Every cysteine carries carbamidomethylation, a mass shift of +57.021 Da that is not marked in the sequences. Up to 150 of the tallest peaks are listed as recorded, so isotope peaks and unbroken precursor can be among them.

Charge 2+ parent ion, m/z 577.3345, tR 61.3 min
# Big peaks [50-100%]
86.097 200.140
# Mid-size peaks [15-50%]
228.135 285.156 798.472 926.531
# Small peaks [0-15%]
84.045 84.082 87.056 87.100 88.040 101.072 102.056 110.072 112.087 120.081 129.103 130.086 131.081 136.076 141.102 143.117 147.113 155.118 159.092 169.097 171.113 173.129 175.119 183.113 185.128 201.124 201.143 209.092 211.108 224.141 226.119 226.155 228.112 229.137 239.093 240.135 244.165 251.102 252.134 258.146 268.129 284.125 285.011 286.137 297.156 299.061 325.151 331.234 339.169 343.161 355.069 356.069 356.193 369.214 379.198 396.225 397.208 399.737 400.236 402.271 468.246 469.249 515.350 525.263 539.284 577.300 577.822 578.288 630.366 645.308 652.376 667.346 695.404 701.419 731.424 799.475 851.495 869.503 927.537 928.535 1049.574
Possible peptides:
1. NIGAPADIAALK (confidence 0.99)
Formula: C51H88N14O16
Monoisotopic mass: 1152.6503 Da
Precursor mass error: +3.6 ppm
Backbone bonds with an ion: 8 of 11
Source protein: Malonyl CoA-acyl carrier protein transacylase (Pden_1770, A1B2X3)
Residues the ladder does not order: N1-I2, A6-D7, A10-L11
Peak annotations:
* 200.14 = a2+
* 86.10 = immonium L/I
* 228.14 = b2+
* 926.53 = y10+
* 798.47 = y8+
* 285.16 = b3+
* 927.54 = y10+ M+1
* 129.10 = y1-H2O+
* 88.04 = immonium D
* 799.48 = y8+ M+1
* 284.13 = internal PAD
* 268.13 = b3-NH3+
* 147.11 = y1+
* 240.14 = internal APA
* 201.14 = a2+ M+1
* 141.10 = internal AP-CO
* 539.28 = internal PADIAA
* 331.23 = y3+
* 402.27 = y4+
* 84.08 = immonium K-NH3
* 171.11 = internal IG
* 169.10 = internal AP
* 397.21 = internal PADI
* 87.06 = a1+
* 399.74 = y8++
* 851.50 = y9-H2O+
* 515.35 = y5+
* 468.25 = internal PADIA
* 869.50 = y9+
* 356.19 = b4+
* 211.11 = b2-NH3+
* 297.16 = internal GAPA
* 87.10 = immonium L/I M+1
* 928.54 = y10+ M+2
* 143.12 = internal IG-CO
* 701.42 = y7+
* 226.12 = internal GAP
* 229.14 = b2+ M+1
* 469.25 = internal PADIA M+1
* 339.17 = b4-NH3+
* 400.24 = y8++ M+1
* 130.09 = y1-NH3+
* 185.13 = internal IA

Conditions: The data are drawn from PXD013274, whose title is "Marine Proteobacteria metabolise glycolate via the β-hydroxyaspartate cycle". organism=Paracoccus denitrificans PD1222. Experimental condition: strain: PD1222; material: cells; time: mid-exponential phase; extract: SDS lysate, tryptic peptides (SP3). Proteins were digested with trypsin. Acquisition instrument: Q Exactive.